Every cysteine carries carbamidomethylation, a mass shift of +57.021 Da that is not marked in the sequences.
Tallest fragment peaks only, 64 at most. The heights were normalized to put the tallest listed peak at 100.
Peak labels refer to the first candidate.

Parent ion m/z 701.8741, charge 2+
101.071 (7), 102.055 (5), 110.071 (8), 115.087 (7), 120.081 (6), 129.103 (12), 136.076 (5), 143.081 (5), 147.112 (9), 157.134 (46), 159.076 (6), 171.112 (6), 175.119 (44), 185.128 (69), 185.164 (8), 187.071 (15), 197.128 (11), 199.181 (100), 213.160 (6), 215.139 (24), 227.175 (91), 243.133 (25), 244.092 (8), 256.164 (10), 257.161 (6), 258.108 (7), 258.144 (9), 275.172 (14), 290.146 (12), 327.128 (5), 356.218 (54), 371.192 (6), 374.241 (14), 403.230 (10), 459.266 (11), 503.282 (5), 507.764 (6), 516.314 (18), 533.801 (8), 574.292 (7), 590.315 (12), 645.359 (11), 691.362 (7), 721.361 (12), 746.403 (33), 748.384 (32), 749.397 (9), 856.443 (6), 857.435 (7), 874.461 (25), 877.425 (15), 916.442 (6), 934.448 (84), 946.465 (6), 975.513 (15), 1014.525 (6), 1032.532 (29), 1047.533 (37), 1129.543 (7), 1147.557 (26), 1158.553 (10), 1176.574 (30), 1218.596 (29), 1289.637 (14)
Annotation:
* 147.112 = y1 +K
* 275.172 = y2 +Q
* 374.241 = y3 +V
* 503.282 = y4 +E
* 590.315 = y5 +S
* 691.362 = y6 +T
* 748.384 = y7 +G
* 877.425 = y8 +E
* 934.448 = y9 +G
* 1047.533 = y10 +I
* 1176.574 = y11 +E
* 227.175 = b2 +IL
* 356.218 = b3 +E
* 129.103 = y1-H2O
* 257.161 = y2-H2O
* 258.144 = y2-NH3
* 916.442 = y9-H2O
* 1158.553 = y11-H2O
* 199.181 = a2
* 159.076 = internal GT
* 171.112 = internal IG
* 187.071 = internal GE
* 215.139 = internal LE-CO
* 243.133 = internal LE
* 244.092 = internal GEG
* 101.071 = Imm-Q
* 102.055 = Imm-E
Putative IDs:
1) ILEIGEGTSEVQK (confidence 99%)
Mods: none; Chemical formula: C60H103N15O23; Calculated monoisotopic mass: 1401.7351 Da; Mass error: -1.1 ppm; Explained intensity: 54%; Bond coverage: 11 of 12; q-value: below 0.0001; Source protein: Acyl-CoA dehydrogenase (FRAAL3160, Q0RL01); Residues: 362-374; Neutral mass: 1401.734 Da; Order not shown by the fragments: none
Likely also present: LAADGTQTELLDR/2 at m/z 701.87, with y1 175.119, b2 185.128, b3 256.164, y2 290.146, b4 371.192, y3 403.230, y4 516.314, y5 645.359, y6 746.403, y7 874.461, y8 975.513, y9 1032.532, y10 1147.557, y11 1218.596, y12 1289.637

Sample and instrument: Species sampled: Frankia alni ACN14a. Conditions of this sample: strain: ACN14a. The digestion used trypsin. Note that the instrument was Q Exactive.